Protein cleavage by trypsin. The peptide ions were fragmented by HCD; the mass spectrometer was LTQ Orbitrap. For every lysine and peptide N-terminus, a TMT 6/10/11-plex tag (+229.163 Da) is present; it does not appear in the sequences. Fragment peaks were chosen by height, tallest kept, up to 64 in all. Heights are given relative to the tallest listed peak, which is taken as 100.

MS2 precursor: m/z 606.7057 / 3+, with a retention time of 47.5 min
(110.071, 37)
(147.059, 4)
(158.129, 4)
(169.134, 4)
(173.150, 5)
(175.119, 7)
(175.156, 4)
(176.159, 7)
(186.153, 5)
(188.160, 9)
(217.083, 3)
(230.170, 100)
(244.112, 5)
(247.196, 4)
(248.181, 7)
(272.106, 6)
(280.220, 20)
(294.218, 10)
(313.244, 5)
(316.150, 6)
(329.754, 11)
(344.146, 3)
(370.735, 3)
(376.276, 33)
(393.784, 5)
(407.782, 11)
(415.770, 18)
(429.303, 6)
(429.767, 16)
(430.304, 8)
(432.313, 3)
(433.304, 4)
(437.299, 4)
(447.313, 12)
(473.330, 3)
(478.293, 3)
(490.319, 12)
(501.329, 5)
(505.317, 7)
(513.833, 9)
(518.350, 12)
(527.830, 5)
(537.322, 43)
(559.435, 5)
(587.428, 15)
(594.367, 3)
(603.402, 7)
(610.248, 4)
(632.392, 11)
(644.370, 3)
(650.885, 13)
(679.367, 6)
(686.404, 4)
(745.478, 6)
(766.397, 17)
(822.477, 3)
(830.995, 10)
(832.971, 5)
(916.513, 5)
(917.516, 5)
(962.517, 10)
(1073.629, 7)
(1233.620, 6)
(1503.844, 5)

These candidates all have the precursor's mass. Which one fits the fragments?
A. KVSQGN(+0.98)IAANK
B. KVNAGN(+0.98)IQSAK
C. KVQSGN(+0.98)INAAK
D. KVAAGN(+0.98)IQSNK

The answer is KVQSGN(+0.98)INAAK, option C. b and y ions matched in the spectrum: 9 for A, 5 for B, 12 for C and 4 for D.

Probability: 98%
What each peak is:
230.17 tag ion
537.32 b6++
376.28 y1
587.43 b1
650.89 b8++
447.31 y2
518.35 y3
407.78 b3++
632.39 y4
294.22 b1++
1073.63 b6
429.30 y2-H2O
745.48 y5
559.44 a1
686.40 b9++